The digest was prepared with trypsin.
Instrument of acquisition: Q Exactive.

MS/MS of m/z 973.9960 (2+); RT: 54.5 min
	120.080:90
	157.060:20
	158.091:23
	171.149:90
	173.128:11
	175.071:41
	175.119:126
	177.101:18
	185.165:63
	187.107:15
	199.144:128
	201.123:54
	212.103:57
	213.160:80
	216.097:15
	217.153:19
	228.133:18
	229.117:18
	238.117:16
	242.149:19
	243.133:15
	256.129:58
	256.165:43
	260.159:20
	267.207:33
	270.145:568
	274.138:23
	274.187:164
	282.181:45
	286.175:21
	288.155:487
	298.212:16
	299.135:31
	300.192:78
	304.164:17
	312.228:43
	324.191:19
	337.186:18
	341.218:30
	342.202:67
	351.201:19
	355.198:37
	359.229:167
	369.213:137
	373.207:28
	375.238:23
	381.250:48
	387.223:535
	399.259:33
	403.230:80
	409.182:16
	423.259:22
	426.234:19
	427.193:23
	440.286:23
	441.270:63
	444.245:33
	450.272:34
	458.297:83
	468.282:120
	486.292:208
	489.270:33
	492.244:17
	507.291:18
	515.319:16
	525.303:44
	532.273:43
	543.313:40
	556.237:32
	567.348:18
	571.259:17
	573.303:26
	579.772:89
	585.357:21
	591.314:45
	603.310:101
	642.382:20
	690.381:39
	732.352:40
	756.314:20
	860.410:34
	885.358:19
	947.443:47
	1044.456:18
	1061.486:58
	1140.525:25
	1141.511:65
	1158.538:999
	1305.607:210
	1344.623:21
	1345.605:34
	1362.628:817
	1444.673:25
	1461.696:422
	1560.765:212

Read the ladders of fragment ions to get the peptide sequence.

For precursor m/z 973.9960 and charge 2+: neutral mass 1945.977 Da.

y series read C-terminus first; origin at water plus a proton (19.018):
y1 175.119: +156.101 = R
y2 274.187: +99.068 = V
y3 403.230: +129.043 = E
y4 532.273: +129.043 = E
y5 603.310: +71.037 = A
y6 732.352: +129.042 = E
y7 860.410: +128.058 = Q
y8 947.443: +87.033 = S
y9 1061.486: +114.043 = N
y10 1158.538: +97.052 = P
y11 1305.607: +147.069 = F
y12 1362.628: +57.021 = G
y13 1461.696: +99.068 = V
y14 1560.765: +99.069 = V
Intact peptide (MH+) less the final y ion: 386.22 = an unassigned stretch

b series, N-terminal end first, starting from the mass of a proton (1.007):
b2 175.071: +174.064 = perhaps S + S
b3 288.155: +113.084 = L/I
b4 387.223: +99.068 = V
b5 486.292: +99.069 = V
b6 585.357: +99.065 = V
b7 642.382: +57.025 = G

Partial sequence: <174.064>LVVVGFPNSQEAEEVR. L is written for L/I.

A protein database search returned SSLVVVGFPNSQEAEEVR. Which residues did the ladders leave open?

SS weighs 174.064, for the gap of 174.064.
Total: 1945.975 Da calculated, 1945.977 Da from the precursor.

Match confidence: 0.99
Fragment annotation: 120.080 = immonium F, 157.060 = b2-H2O, 158.091 = y1-NH3, 171.149 = internal VV-CO, 173.128 = internal SL-CO, 175.071 = b2, 175.119 = y1, 185.165 = internal LV-CO, 199.144 = internal VV, 201.123 = internal SL, 212.103 = internal PN, 213.160 = internal LV, 216.097 = internal SQ, 229.117 = internal EV, 256.165 = internal VVG, 260.159 = a3, 270.145 = b3-H2O, 274.187 = y2, 282.181 = internal SLV-H2O, 288.155 = b3, 298.212 = internal VVV, 299.135 = internal PNS, 300.192 = internal SLV, 304.164 = internal VGF, 312.228 = internal LVV, 359.229 = a4, 369.213 = b4-H2O, 387.223 = b4, 399.259 = internal SLVV, 403.230 = y3, 427.193 = internal PNSQ, 458.297 = a5, 468.282 = b5-H2O, 486.292 = b5, 532.273 = y4, 556.237 = internal PNSQE, 567.348 = b6-H2O, 571.259 = y10-NH3^2, 579.772 = y10^2, 585.357 = b6, 603.310 = y5, 642.382 = b7, 732.352 = y6, 860.410 = y7, 947.443 = y8, 1044.456 = y9-NH3, 1061.486 = y9, 1140.525 = y10-H2O, 1141.511 = y10-NH3, 1158.538 = y10, 1305.607 = y11, 1344.623 = y12-H2O, 1345.605 = y12-NH3, 1362.628 = y12, 1444.673 = y13-NH3, 1461.696 = y13, 1560.765 = y14